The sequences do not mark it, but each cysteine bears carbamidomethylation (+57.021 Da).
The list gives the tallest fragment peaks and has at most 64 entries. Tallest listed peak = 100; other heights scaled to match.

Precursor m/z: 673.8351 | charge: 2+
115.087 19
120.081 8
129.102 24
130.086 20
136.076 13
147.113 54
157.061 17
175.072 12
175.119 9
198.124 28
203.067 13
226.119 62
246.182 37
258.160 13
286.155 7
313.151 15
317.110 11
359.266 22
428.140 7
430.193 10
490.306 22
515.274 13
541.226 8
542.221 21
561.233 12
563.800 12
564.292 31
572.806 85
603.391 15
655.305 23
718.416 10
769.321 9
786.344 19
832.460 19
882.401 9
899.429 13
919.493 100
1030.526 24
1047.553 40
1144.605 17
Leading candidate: SDPQSNDIMLVK [0.99]
Chemical formula: C56H95N15O21S; Share of listed intensity explained: 82%; Source protein: Granzyme K (GZMK, P49863); Position in protein: 110-121; Measured neutral mass: 1345.656 Da
Fragment matches:
919.493 y8
572.806 y10++
226.119 int(PQ)
147.113 y1
1047.553 y9
246.182 y2
564.292 y10-NH3++
198.124 int(PQ-CO)
1030.526 y9-NH3
129.102 y1-H2O
655.305 int(PQSNDI)
490.306 y4
359.266 y3
542.221 int(PQSND)
130.086 y1-NH3
832.460 y7
1144.605 y10
603.391 y5
313.151 int(PQS)
515.274 y9-H2O++
203.067 b2
175.072 a2
563.800 y10-H2O++
317.110 int(SND)
430.193 int(SNDI)
718.416 y6

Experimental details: This sample is of Homo sapiens origin. Conditions of this sample: clinical group: histologically normal; time: adult; material: natural killer cells; extract: SDS-PAGE gel protein fractionation; method: gel fractionation, LTQ Orbitrap Elite; fraction: 21. Fragmentation method: HCD.